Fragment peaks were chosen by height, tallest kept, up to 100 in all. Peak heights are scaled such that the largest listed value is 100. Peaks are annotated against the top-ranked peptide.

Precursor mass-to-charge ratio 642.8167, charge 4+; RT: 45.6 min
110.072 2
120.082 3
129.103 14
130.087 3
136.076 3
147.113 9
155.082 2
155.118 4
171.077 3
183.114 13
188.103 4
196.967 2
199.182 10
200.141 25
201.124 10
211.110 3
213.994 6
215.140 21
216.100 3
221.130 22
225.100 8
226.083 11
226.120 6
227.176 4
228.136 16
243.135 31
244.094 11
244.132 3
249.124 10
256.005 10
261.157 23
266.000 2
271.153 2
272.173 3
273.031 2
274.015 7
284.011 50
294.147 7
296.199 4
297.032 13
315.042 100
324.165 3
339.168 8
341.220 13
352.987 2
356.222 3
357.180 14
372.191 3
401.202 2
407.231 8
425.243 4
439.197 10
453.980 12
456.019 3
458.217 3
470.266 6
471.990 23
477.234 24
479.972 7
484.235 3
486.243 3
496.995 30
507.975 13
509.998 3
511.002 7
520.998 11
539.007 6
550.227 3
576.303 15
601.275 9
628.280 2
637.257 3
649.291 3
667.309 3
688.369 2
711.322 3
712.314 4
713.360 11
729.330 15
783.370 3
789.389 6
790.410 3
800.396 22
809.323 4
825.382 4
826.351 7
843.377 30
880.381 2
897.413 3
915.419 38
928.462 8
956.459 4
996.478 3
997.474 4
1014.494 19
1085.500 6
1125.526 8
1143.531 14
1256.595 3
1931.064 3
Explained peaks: immonium H 110.072; y1-H2O 129.103; y1-NH3 130.087; y1 147.113; a2 188.103; b2 216.100; y2-NH3 244.132; y2 261.157; internal-SHV 324.165; internal-NLI 341.220; internal-LIE 356.222; y6^2 357.180; y3-H2O 372.191; internal-VN[Deamidated]SH 439.197; y8^2 458.217; internal-LENL 470.266; y4 477.234; b4 486.243; y5 576.303; b5 601.275; b6-H2O 711.322; b6-NH3 712.314; y6 713.360; b6 729.330; y7-NH3 783.370; y7 800.396; b7-NH3 826.351; b7 843.377; y8-H2O 897.413; y8 915.419; a8 928.462; b8 956.459; y9-H2O 996.478; y9-NH3 997.474; y9 1014.494; b9 1085.500; y10-H2O 1125.526; y10 1143.531
Peptide call: NTNRDQNLENLIEVN[Deamidated]SHVSENK, probability 99%
Chemical formula: C104H170N34O42
Calculated mass: 2567.2212 Da
Precursor mass error: +6.4 ppm
Bonds covered: 16 of 21
From protein: Sciellin (SCEL, O95171)
Organism: Homo sapiens
Residues the ladder does not order: N1-T2, N3-R4, N10-I12, S19-E20

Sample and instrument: The biological material was derived from Homo sapiens. Protease for the digest: trypsin. How were the ions fragmented? By HCD.